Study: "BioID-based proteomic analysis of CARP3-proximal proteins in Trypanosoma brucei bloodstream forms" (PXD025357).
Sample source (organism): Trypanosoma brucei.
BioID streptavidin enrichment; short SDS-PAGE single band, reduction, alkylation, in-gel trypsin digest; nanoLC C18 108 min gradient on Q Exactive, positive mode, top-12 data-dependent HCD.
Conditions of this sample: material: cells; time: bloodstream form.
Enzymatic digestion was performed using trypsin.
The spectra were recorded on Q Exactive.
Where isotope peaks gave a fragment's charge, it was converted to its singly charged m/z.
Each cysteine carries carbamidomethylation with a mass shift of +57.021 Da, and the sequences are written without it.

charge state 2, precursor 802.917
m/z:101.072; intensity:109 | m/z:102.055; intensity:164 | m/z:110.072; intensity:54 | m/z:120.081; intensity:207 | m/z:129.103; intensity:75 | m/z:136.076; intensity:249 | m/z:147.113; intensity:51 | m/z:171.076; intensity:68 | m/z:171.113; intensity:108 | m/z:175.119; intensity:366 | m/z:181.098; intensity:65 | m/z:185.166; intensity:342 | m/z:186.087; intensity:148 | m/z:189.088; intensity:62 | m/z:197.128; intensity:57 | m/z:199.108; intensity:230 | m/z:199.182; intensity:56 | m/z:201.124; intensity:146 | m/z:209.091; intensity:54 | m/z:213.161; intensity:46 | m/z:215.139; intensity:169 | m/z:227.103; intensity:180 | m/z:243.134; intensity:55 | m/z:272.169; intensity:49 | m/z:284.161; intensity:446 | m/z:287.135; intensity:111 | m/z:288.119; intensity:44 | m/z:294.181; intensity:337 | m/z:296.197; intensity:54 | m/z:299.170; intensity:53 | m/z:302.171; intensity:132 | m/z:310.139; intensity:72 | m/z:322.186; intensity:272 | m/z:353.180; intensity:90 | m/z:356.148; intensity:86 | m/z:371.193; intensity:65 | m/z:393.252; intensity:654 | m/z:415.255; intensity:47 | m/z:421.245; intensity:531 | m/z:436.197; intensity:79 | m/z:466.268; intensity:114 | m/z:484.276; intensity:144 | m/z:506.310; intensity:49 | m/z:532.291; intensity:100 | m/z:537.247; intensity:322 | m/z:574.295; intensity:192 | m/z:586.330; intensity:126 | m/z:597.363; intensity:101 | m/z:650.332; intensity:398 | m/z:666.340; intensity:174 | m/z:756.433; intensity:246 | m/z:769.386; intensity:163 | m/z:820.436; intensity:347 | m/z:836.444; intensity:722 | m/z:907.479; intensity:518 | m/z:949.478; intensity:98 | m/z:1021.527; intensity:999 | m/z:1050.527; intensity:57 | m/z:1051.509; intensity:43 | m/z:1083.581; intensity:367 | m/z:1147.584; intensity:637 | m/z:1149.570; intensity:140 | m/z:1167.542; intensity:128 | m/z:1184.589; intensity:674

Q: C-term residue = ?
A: That is arginine (R).

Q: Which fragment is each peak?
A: 175.119 -> y(1), 322.186 -> y(2), 506.310 -> y(4), 666.340 -> y(5), 836.444 -> y(7), 907.479 -> y(8), 1021.527 -> y(9), 1184.589 -> y(10), 209.091 -> b(2), 421.245 -> b(4), 769.386 -> b(7), 181.098 -> a(2), 294.181 -> a(3), 393.252 -> a(4), 171.113 -> internal GL, 185.166 -> internal IV-CO, 186.087 -> internal NA, 213.161 -> internal IV, 101.072 -> immonium Q, 120.081 -> immonium F, 136.076 -> immonium Y

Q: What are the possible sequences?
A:
1. [-17.0265]-QPIVYNAGLCALFR, 99%

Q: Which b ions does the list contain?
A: b2, b4 and b7.

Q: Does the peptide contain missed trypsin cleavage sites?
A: Missed cleavages: none.

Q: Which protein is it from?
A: CCR4-NOT transcription complex subunit 10 (Tb10.6k15.1820, Q38AA1), residues 239 to 252.